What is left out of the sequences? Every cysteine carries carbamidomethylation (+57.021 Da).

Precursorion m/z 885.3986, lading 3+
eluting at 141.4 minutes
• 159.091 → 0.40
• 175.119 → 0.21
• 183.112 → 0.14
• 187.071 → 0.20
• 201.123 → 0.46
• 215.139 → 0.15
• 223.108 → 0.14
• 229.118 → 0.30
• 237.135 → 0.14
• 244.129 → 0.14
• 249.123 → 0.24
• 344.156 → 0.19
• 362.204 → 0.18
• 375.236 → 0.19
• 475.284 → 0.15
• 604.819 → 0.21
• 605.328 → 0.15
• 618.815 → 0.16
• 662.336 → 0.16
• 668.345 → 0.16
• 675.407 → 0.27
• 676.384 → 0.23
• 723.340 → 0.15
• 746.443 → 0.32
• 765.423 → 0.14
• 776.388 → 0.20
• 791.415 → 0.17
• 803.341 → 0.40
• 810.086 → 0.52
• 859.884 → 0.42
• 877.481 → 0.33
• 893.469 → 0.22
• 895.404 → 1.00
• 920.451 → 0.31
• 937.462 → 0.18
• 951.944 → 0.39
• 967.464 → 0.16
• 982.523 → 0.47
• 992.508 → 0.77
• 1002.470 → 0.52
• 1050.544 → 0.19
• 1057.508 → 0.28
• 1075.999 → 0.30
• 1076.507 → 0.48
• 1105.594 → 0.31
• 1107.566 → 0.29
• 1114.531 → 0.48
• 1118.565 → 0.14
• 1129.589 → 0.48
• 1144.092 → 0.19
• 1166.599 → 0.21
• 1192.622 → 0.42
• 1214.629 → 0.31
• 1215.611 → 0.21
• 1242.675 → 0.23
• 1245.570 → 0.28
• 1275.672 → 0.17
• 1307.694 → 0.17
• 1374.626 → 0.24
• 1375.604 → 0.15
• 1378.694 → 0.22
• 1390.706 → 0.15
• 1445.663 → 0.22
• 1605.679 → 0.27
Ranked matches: {"AGTNCFTIALCAEMGHEDAMVSLR": "very high"}
Modified residues: only the fixed ones | Chemical formula: C109H176N32O37S4 | Calculated monoisotopic mass: 2653.1757 Da | Error: -0.7 ppm | Intensity explained: 37% | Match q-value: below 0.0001 | Source protein: 2-oxoglutarate:ferredoxin oxidoreductase (aq_1166, O67228) | Protein's organism: Aquifex aeolicus | Measured neutral mass: 2653.174 Da | Order not shown by the fragments: A1-N4, A19-V21, S22-L23
Peaks accounted for: 175.12: y1+, 375.24: y3+, 676.38: y6+, 791.42: y7+, 920.45: y8+, 1057.51: y9+, 1114.53: y10+, 1245.57: y11+, 1374.63: y12+, 1445.66: y13+, 1605.68: y14+, 803.34: y14++, 859.88: y15++, 895.40: y16++, 951.94: y17++, 1002.47: y18++, 1076.00: y19++, 344.16: b4+, 1076.51: y19++ 13C
Probable second peptide in the scan: EVPPELQDKEIWSIDMASLLAGSK (3+), giving 229.12: b2+, 362.20: y4+, 475.28: y5+, 675.41: y7+, 746.44: y8+, 877.48: y9+, 992.51: y10+, 1105.59: y11+, 1192.62: y12+, 1378.69: y13+

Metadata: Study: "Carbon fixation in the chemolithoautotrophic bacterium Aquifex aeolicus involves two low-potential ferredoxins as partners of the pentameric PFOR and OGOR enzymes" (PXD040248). Sample species: Aquifex aeolicus. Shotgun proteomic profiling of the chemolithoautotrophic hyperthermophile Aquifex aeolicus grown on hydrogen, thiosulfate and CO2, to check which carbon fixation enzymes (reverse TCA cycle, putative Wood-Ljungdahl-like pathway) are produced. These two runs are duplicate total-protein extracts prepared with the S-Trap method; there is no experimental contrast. Experimental condition: strain: VF5; material: cells; medium: SME mineral medium with thiosulfate under H2/CO2; time: late exponential phase; extract: total protein extract (5% SDS), S-Trap digestion. The protease here was trypsin. The spectra come from Q Exactive, and fragmentation was by HCD.